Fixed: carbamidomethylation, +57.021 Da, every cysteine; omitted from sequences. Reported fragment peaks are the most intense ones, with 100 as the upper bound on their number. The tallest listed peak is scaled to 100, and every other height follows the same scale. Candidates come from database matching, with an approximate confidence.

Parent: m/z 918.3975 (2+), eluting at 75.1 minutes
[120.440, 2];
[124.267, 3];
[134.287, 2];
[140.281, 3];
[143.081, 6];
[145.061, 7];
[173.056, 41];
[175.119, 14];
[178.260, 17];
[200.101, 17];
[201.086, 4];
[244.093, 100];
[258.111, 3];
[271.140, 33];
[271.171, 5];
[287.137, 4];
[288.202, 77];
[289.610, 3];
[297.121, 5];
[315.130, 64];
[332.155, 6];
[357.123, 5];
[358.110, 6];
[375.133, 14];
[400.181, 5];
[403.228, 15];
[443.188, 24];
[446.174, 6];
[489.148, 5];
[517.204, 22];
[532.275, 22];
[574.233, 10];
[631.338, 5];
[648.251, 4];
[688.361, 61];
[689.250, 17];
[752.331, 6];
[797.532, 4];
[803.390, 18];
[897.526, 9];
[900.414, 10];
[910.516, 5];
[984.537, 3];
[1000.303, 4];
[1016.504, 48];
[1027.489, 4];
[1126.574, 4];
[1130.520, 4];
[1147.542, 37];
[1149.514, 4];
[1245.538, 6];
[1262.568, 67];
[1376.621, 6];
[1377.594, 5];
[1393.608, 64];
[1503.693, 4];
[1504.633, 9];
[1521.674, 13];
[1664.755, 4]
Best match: [Carbamyl]-EAAQMDMVNDGVEDLR
Confidence: probable
Modified residues: carbamylation on the N-terminus
Formula: C72H118N22O30S2
Error: -1.2 ppm
Share of listed intensity explained: 85%
Bonds covered: 14 of 15
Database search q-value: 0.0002
Protein: Glutathione S-transferase P 1 (Gstp1, P19157)
Location: 86-101
Organism: Mus musculus
Peaks accounted for: b2 = 244.093, y2 = 288.202, y11 = 1262.568, b3 = 315.130, y12 = 1393.608, y6 = 688.361, y9 = 1016.504, b1 = 173.056, y10 = 1147.542, int(AAQ) = 271.140, b4 = 443.188, y4 = 532.275, y7 = 803.390, int(AQ) = 200.101, b6 = 689.250, y3 = 403.228, int(QMD) = 375.133, y1 = 175.119, y13 = 1521.674, b5 = 574.233, y8-NH3 = 900.414, y13-NH3 = 1504.633, a1 = 145.061, int(AQMD) = 446.174, y13-H2O^2+ = 752.331, y11-NH3 = 1245.538, int(AA) = 143.081, b3-H2O = 297.121, y5 = 631.338, y10-NH3 = 1130.520, a3 = 287.137

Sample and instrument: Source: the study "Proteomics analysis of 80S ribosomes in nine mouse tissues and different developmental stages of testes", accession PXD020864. Sample from Mus musculus. Recorded for this sample: material: liver; time: adult; extract: 80S ribosome (monosome) proteins. Proteins were cut into peptides with trypsin. Mass spectrometer: Orbitrap Fusion Lumos. Fragmentation method: HCD.